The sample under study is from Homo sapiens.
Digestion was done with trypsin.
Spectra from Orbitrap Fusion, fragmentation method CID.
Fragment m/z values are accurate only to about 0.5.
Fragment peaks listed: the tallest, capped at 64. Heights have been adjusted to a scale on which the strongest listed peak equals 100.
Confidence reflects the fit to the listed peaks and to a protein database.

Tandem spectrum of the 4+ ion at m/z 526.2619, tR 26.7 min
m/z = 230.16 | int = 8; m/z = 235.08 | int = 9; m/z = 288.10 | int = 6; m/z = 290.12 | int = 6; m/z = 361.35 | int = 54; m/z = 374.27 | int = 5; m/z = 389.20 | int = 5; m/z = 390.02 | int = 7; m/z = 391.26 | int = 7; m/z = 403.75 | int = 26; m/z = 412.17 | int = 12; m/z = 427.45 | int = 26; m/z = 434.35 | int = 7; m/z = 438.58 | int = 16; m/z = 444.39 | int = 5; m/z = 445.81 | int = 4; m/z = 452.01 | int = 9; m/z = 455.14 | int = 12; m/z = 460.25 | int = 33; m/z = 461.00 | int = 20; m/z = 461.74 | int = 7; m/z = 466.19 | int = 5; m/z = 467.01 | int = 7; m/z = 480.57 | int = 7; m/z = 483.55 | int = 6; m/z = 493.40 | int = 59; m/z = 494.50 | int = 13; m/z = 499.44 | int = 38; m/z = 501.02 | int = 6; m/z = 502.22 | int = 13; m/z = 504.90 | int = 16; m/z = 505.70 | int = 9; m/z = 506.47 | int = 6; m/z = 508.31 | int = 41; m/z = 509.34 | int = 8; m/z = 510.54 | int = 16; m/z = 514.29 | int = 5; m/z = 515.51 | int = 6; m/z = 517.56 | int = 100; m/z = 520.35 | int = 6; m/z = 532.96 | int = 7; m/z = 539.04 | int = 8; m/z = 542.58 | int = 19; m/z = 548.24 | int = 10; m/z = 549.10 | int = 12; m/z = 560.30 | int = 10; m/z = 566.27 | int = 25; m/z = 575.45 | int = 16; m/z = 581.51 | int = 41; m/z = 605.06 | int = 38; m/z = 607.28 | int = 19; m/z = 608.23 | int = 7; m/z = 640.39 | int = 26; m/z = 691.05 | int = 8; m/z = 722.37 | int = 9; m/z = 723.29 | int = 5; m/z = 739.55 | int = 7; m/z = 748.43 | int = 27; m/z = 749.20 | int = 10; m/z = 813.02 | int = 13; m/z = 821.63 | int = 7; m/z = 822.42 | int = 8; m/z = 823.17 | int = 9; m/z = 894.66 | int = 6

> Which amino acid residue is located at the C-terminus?
Arginine, symbol R.

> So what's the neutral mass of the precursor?
Multiplying (m/z − 1.00728) by 4 gives a neutral mass of 2101.018 Da.

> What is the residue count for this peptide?
Length: 16 residues.

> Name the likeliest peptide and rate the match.
[TMT6plex]-HAHGDQYK[Acetyl]ATDFVADR
P(correct): 99%

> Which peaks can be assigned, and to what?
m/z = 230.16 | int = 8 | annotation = ?; m/z = 235.08 | int = 9 | annotation = ?; m/z = 288.10 | int = 6 | annotation = ?; m/z = 290.12 | int = 6 | annotation = y(2); m/z = 361.35 | int = 54 | annotation = y(3); m/z = 374.27 | int = 5 | annotation = b(5)^2+; m/z = 389.20 | int = 5 | annotation = ?; m/z = 390.02 | int = 7 | annotation = ?; m/z = 391.26 | int = 7 | annotation = ?; m/z = 403.75 | int = 26 | annotation = ?; m/z = 412.17 | int = 12 | annotation = ?; m/z = 427.45 | int = 26 | annotation = b(9)^3+; m/z = 434.35 | int = 7 | annotation = ?; m/z = 438.58 | int = 16 | annotation = b(6)^2+ or b(2); m/z = 444.39 | int = 5 | annotation = ?; m/z = 445.81 | int = 4 | annotation = ?; m/z = 452.01 | int = 9 | annotation = ?; m/z = 455.14 | int = 12 | annotation = ?; m/z = 460.25 | int = 33 | annotation = y(4); m/z = 461.00 | int = 20 | annotation = ?; m/z = 461.74 | int = 7 | annotation = ?; m/z = 466.19 | int = 5 | annotation = ?; m/z = 467.01 | int = 7 | annotation = ?; m/z = 480.57 | int = 7 | annotation = ?; m/z = 483.55 | int = 6 | annotation = ?; m/z = 493.40 | int = 59 | annotation = ?; m/z = 494.50 | int = 13 | annotation = ?; m/z = 499.44 | int = 38 | annotation = b(11)^3+; m/z = 501.02 | int = 6 | annotation = ?; m/z = 502.22 | int = 13 | annotation = ?; m/z = 504.90 | int = 16 | annotation = ?; m/z = 505.70 | int = 9 | annotation = ?; m/z = 506.47 | int = 6 | annotation = ?; m/z = 508.31 | int = 41 | annotation = ?; m/z = 509.34 | int = 8 | annotation = ?; m/z = 510.54 | int = 16 | annotation = ?; m/z = 514.29 | int = 5 | annotation = ?; m/z = 515.51 | int = 6 | annotation = ?; m/z = 517.56 | int = 100 | annotation = ?; m/z = 520.35 | int = 6 | annotation = ?; m/z = 532.96 | int = 7 | annotation = y(9)^2+; m/z = 539.04 | int = 8 | annotation = ?; m/z = 542.58 | int = 19 | annotation = ?; m/z = 548.24 | int = 10 | annotation = ?; m/z = 549.10 | int = 12 | annotation = ?; m/z = 560.30 | int = 10 | annotation = ?; m/z = 566.27 | int = 25 | annotation = ?; m/z = 575.45 | int = 16 | annotation = b(3); m/z = 581.51 | int = 41 | annotation = b(13)^3+; m/z = 605.06 | int = 38 | annotation = b(8)^2+; m/z = 607.28 | int = 19 | annotation = y(5); m/z = 608.23 | int = 7 | annotation = y(5) isotope; m/z = 640.39 | int = 26 | annotation = b(9)^2+; m/z = 691.05 | int = 8 | annotation = b(10)^2+; m/z = 722.37 | int = 9 | annotation = y(6); m/z = 723.29 | int = 5 | annotation = y(6) isotope; m/z = 739.55 | int = 7 | annotation = ?; m/z = 748.43 | int = 27 | annotation = b(11)^2+; m/z = 749.20 | int = 10 | annotation = ?; m/z = 813.02 | int = 13 | annotation = b(12)-H2O^2+; m/z = 821.63 | int = 7 | annotation = ?; m/z = 822.42 | int = 8 | annotation = ?; m/z = 823.17 | int = 9 | annotation = ?; m/z = 894.66 | int = 6 | annotation = y(8)

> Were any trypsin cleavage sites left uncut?
It has none.

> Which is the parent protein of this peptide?
Isocitrate dehydrogenase [NADP], mitochondrial (IDH2, P48735), residues 173 to 188.

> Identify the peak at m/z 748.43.
mz=748.43; ion=b(11)^2+; description=the first 11 residues (HAHGDQYKATD), charge 2+

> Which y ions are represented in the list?
y2, y3, y4, y5, y6, y8 and y9.